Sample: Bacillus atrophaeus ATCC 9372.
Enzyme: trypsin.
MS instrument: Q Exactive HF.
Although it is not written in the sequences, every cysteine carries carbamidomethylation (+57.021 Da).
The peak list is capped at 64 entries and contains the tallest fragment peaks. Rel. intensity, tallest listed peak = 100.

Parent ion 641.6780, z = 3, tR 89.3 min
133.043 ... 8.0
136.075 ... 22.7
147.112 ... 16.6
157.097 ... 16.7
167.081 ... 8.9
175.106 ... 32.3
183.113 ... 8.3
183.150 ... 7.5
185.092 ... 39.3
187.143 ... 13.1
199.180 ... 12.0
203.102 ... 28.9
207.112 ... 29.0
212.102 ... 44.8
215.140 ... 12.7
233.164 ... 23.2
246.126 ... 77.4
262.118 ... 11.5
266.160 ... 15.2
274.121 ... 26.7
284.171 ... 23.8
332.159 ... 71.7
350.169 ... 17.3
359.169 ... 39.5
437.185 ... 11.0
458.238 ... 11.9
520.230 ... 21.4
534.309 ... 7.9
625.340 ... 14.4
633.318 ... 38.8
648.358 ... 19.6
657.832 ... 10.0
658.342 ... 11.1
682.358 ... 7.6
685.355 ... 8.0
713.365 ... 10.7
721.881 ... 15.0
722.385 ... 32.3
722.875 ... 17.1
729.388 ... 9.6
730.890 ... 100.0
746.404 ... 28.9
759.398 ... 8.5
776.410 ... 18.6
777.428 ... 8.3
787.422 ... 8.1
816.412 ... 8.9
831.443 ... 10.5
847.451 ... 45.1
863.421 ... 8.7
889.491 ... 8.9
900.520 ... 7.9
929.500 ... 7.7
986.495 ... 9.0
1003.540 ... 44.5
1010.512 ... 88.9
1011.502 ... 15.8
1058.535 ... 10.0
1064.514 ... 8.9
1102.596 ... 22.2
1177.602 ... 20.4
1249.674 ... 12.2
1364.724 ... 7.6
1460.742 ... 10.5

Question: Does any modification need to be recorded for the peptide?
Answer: No, nothing to report.

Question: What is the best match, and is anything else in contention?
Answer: TTFLPNFVNIQNHIHK
P(correct): 0.99

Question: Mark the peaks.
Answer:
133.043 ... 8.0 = n/a
136.075 ... 22.7 = n/a
147.112 ... 16.6 = y1
157.097 ... 16.7 = n/a
167.081 ... 8.9 = n/a
175.106 ... 32.3 = a2
183.113 ... 8.3 = n/a
183.150 ... 7.5 = n/a
185.092 ... 39.3 = b2-H2O
187.143 ... 13.1 = n/a
199.180 ... 12.0 = n/a
203.102 ... 28.9 = b2
207.112 ... 29.0 = n/a
212.102 ... 44.8 = n/a
215.140 ... 12.7 = n/a
233.164 ... 23.2 = n/a
246.126 ... 77.4 = n/a
262.118 ... 11.5 = n/a
266.160 ... 15.2 = y2-H2O
274.121 ... 26.7 = n/a
284.171 ... 23.8 = y2
332.159 ... 71.7 = b3-H2O
350.169 ... 17.3 = b3
359.169 ... 39.5 = internal PNF
437.185 ... 11.0 = n/a
458.238 ... 11.9 = internal PNFV
520.230 ... 21.4 = n/a
534.309 ... 7.9 = y4
625.340 ... 14.4 = y10++
633.318 ... 38.8 = n/a
648.358 ... 19.6 = y5
657.832 ... 10.0 = n/a
658.342 ... 11.1 = n/a
682.358 ... 7.6 = y11++
685.355 ... 8.0 = n/a
713.365 ... 10.7 = n/a
721.881 ... 15.0 = n/a
722.385 ... 32.3 = y12-NH3++
722.875 ... 17.1 = n/a
729.388 ... 9.6 = n/a
730.890 ... 100.0 = y12++
746.404 ... 28.9 = n/a
759.398 ... 8.5 = y6-NH3
776.410 ... 18.6 = y6
777.428 ... 8.3 = n/a
787.422 ... 8.1 = y13++
816.412 ... 8.9 = n/a
831.443 ... 10.5 = n/a
847.451 ... 45.1 = n/a
863.421 ... 8.7 = n/a
889.491 ... 8.9 = y7
900.520 ... 7.9 = n/a
929.500 ... 7.7 = n/a
986.495 ... 9.0 = y8-NH3
1003.540 ... 44.5 = y8
1010.512 ... 88.9 = n/a
1011.502 ... 15.8 = n/a
1058.535 ... 10.0 = n/a
1064.514 ... 8.9 = n/a
1102.596 ... 22.2 = y9
1177.602 ... 20.4 = n/a
1249.674 ... 12.2 = y10
1364.724 ... 7.6 = n/a
1460.742 ... 10.5 = y12
Another precursor seems to contribute: CLYTILESER (2+), giving b2 = 274.121 | b3 = 437.185 | y4 = 520.230 | y5 = 633.318 | y6 = 746.404 | y7 = 847.451 | y8 = 1010.512